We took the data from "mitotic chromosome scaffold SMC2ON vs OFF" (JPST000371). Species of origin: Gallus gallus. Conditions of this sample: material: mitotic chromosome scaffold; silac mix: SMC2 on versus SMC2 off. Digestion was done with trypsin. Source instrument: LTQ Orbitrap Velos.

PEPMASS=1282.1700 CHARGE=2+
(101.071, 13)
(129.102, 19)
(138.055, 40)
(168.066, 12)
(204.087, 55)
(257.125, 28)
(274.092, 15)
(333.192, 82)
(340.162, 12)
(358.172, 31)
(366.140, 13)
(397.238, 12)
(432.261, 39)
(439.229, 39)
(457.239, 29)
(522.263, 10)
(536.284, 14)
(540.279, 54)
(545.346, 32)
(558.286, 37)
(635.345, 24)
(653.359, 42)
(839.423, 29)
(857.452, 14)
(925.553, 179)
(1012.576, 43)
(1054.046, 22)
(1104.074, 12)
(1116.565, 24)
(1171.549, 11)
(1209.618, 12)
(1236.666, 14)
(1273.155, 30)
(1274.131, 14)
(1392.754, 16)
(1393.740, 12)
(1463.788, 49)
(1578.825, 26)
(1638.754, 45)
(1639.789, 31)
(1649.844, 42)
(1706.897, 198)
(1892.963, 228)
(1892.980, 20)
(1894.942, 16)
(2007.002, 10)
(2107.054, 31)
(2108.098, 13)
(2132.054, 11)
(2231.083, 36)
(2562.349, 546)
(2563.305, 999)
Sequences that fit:
1. AGQTVTIWGADAGVSHSPPSVLVWK (0.99)
PTMs: none | Precursor mass error: +0.9 ppm | Share of listed intensity explained: 40% | Backbone bonds with an ion: 16 of 24 | Protein: Lamin-B2 (LMNB2, P14732) | Residues: 508-532 | Protein's organism: Gallus gallus | Neutral mass: 2562.325 Da
Peak identities: y2 at 333.192, y3 at 432.261, y4 at 545.346, y8 at 925.553, y9 at 1012.576, y11 at 1236.666, y13 at 1392.754, y14 at 1463.788, y15 at 1578.825, y16 at 1649.844, y17 at 1706.897, y18 at 1892.963, y20++ at 1054.046, b3 at 257.125, b4 at 358.172, b5 at 457.239, b6 at 558.286, b8 at 857.452, b22 at 2132.054, y1-H2O at 129.102, y23-NH3++ at 1209.618, b4-H2O at 340.162, b5-H2O at 439.229, b6-H2O at 540.279, b7-H2O at 653.359, a2 at 101.071, parent-H2O++ at 1273.155